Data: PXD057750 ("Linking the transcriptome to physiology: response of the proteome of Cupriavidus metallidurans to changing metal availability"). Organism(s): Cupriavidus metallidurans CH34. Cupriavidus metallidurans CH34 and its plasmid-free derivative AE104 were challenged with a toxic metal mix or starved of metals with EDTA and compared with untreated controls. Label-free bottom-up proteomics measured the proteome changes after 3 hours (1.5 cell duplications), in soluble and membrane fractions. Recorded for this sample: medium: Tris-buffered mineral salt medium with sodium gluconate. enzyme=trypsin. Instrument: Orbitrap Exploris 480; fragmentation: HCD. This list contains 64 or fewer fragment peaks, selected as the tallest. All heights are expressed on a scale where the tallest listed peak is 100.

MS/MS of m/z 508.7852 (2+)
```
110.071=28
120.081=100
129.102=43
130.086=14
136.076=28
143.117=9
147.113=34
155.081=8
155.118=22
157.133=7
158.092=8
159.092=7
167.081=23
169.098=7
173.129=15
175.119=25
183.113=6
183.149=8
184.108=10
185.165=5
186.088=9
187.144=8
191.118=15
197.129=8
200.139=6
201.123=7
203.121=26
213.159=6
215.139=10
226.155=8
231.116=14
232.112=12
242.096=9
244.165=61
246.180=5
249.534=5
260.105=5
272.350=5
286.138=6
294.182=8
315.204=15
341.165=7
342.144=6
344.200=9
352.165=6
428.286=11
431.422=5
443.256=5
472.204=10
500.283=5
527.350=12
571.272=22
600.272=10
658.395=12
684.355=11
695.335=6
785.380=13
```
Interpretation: QMVMVLAPK
Certainty: secure
Modifications: none; Formula: C45H81N11O11S2; Calculated mass: 1015.5558 Da; Precursor error: +0.0 ppm; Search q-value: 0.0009; Source protein: Translation initiation factor IF-3 (infC, Q1LP79); Protein positions: 143-151; Residues whose order the peaks leave open: Q1-M2
Ion assignments:
```
110.071=28 [none]
120.081=100 [none]
129.102=43 [y1-H2O]
130.086=14 [y1-NH3]
136.076=28 [none]
143.117=9 [none]
147.113=34 [y1]
155.081=8 [none]
155.118=22 [none]
157.133=7 [none]
158.092=8 [none]
159.092=7 [none]
167.081=23 [none]
169.098=7 [none]
173.129=15 [none]
175.119=25 [none]
183.113=6 [none]
183.149=8 [none]
184.108=10 [none]
185.165=5 [none]
186.088=9 [none]
187.144=8 [none]
191.118=15 [none]
197.129=8 [none]
200.139=6 [none]
201.123=7 [none]
203.121=26 [none]
213.159=6 [none]
215.139=10 [none]
226.155=8 [y2-H2O]
231.116=14 [none]
232.112=12 [a2]
242.096=9 [b2-H2O]
244.165=61 [y2]
246.180=5 [none]
249.534=5 [none]
260.105=5 [b2]
272.350=5 [none]
286.138=6 [none]
294.182=8 [none]
315.204=15 [y3]
341.165=7 [b3-H2O]
342.144=6 [b3-NH3]
344.200=9 [internal MVL]
352.165=6 [none]
428.286=11 [y4]
431.422=5 [none]
443.256=5 [none]
472.204=10 [b4-H2O]
500.283=5 [none]
527.350=12 [y5]
571.272=22 [b5-H2O]
600.272=10 [none]
658.395=12 [y6]
684.355=11 [b6-H2O]
695.335=6 [none]
785.380=13 [none]
```